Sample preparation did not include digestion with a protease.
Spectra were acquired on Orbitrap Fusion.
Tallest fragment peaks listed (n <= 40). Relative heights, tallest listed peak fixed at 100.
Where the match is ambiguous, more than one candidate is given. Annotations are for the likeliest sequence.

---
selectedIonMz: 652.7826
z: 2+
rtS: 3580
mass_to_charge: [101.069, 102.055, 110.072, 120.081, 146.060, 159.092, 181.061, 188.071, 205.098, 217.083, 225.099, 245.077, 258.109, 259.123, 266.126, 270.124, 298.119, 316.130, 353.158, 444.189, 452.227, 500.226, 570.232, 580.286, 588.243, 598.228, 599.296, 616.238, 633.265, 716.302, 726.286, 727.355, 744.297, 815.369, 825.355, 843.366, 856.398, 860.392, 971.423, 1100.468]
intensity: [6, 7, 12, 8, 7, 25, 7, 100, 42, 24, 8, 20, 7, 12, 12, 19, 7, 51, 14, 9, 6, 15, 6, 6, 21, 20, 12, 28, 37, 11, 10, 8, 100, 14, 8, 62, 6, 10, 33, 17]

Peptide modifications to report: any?
Negative.

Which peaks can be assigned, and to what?
y1 205.098, b2 245.077, b5 616.238, b6 744.297, b7 843.366, b8 971.423, b9 1100.468, y2-H2O 316.130, y3-H2O 444.189, b5-H2O 598.228, b6-H2O 726.286, b7-H2O 825.355, a2 217.083, a5 588.243, a6 716.302, a7 815.369, internal SH 225.099, internal QE 258.109, internal HQ 266.126, internal SHQ 353.158, internal SHQV 452.227, internal FSHQ 500.226, E immonium 102.055, H immonium 110.072, F immonium 120.081, W immonium 159.092

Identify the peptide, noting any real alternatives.
1. DEFSHQVQEW (99%)

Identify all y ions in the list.
y1.

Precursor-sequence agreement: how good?
Using the theoretical m/z of 652.7807, one obtains an error of +2.8 ppm.

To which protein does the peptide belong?
Transcription elongation factor SPT6 (SUPT6H, Q7KZ85), residues 696 to 705.

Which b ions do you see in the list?
b2, b5, b6, b7, b8 and b9.